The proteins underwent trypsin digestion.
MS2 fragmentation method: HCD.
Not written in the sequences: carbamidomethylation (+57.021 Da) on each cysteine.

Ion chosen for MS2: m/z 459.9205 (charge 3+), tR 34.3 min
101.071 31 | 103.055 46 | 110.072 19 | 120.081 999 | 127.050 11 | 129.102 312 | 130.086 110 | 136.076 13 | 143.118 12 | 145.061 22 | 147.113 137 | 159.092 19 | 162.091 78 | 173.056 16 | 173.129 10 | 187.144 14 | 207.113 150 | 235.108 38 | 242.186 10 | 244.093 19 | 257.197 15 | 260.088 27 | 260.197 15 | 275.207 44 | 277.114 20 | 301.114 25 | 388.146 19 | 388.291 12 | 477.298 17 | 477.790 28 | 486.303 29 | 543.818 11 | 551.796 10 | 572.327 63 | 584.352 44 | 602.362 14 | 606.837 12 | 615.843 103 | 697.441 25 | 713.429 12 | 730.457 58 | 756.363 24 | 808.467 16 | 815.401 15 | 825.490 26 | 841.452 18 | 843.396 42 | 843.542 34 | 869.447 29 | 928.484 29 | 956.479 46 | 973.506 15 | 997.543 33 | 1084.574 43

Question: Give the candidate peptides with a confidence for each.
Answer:
1) FSGDQLGREIKK (confidence 99%)

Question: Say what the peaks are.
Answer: 147.11: y1, 275.21: y2, 388.29: y3, 730.46: y6, 843.54: y7, 486.30: y8++, 543.82: y9++, 572.33: y10++, 615.84: y11++, 235.11: b2, 129.10: y1-H2O, 130.09: y1-NH3, 257.20: y2-H2O, 713.43: y6-NH3, 477.30: y8-H2O++, 477.79: y8-NH3++, 606.84: y11-H2O++, 207.11: a2, 127.05: int. SG-H2O, 145.06: int. SG, 173.06: int. GD, 242.19: int. IK, 244.09: int. DQ, 260.09: int. SGD, 301.11: int. GDQ, 388.15: int. SGDQ, 101.07: imm(Q), 120.08: imm(F)

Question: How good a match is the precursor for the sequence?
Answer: Using the theoretical m/z of 459.9210, one obtains an error of -1.1 ppm.

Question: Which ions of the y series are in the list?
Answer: y1, y2, y3, y6, y7, y8, y9, y10 and y11.

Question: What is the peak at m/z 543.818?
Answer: That peak, m/z 543.818, is y9++: the last 9 residues (DQLGREIKK), charge 2+.